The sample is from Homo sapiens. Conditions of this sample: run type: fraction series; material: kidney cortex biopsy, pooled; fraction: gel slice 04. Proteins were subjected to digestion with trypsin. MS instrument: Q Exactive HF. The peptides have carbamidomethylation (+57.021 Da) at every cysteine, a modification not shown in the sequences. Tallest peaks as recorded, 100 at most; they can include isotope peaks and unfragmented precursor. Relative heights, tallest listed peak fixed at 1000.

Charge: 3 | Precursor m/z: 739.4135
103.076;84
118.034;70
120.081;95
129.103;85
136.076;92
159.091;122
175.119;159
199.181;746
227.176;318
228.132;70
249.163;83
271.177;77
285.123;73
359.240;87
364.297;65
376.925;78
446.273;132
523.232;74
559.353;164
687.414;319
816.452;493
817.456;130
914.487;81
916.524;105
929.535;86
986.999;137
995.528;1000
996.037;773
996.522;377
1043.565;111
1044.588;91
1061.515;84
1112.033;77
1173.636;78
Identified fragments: imm Y at 136.076; imm W at 159.091; y1+ at 175.119; a2+ at 199.181; b2+ at 227.176; internal-NL at 228.132; y2-NH3+ at 271.177; y3+ at 359.240; y4+ at 446.273; y5+ at 559.353; y6+ at 687.414; y7+ at 816.452; y7+ iso1 at 817.456; b7+ at 916.524; y8+ at 929.535; y16-NH3++ at 986.999; y16++ at 995.528; y16++ iso1 at 996.037; b9+ at 1173.636
Top hit: IIYIREQWANLEQLSAIR
Posterior probability: 99%
Elemental formula: C101H162N28O28 | Theoretical neutral mass: 2215.2113 Da | Mass error: +3.3 ppm | Species: Homo sapiens | Precursor neutral mass: 2215.219 Da